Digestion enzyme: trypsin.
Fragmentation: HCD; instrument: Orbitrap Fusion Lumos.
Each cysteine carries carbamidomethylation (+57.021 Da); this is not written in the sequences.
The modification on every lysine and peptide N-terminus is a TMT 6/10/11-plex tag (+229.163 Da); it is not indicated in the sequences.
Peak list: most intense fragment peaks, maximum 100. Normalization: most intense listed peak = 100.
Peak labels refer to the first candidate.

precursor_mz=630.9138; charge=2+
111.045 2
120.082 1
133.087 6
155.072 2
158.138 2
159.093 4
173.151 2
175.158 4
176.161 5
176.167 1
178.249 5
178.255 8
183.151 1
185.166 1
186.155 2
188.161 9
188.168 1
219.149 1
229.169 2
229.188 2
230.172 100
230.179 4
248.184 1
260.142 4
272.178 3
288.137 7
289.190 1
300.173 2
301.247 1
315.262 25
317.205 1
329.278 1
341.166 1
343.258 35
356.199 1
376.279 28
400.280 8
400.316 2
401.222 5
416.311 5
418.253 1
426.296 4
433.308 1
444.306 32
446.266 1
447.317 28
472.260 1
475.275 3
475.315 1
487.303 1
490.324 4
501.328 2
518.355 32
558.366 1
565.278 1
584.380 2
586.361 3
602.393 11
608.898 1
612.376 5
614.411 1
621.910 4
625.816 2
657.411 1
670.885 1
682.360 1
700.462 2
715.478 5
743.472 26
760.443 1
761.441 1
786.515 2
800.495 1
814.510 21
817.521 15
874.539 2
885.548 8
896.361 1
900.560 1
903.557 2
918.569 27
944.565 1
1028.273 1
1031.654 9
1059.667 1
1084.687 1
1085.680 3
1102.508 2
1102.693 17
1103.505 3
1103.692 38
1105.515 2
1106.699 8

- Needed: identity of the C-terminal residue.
  That is lysine (K).

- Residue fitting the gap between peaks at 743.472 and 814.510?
  Observed difference: 71.038. Matching residue: alanine (A). Residue mass: 71.037.

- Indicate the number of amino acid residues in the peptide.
  It contains 7 residues.

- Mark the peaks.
  376.279: y1
447.317: y2
518.355: y3
817.521: y5
918.569: y6
343.258: b1
444.306: b2
743.472: b4
814.510: b5
885.548: b6
501.328: y3-17
614.411: y4-17
800.495: y5-17
900.560: y6-18
426.296: b2-18
612.376: b3-18
315.262: a1
416.311: a2
602.393: a3
715.478: a4
786.515: a5
621.910: prec-18^2+
260.142: int. TW-28
272.178: int. WL-28
288.137: int. TW
300.173: int. WL
401.222: int. TWL
472.260: int. TWLA
159.093: imm W
230.172: intact tag

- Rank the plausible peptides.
  LTWLAAK
P(correct): 95%

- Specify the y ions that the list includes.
  y1, y2, y3, y5 and y6.

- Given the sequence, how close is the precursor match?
  The calculated m/z equals 630.9076; accordingly, the error equals +9.8 ppm.

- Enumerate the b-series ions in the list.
  b1, b2, b4, b5 and b6.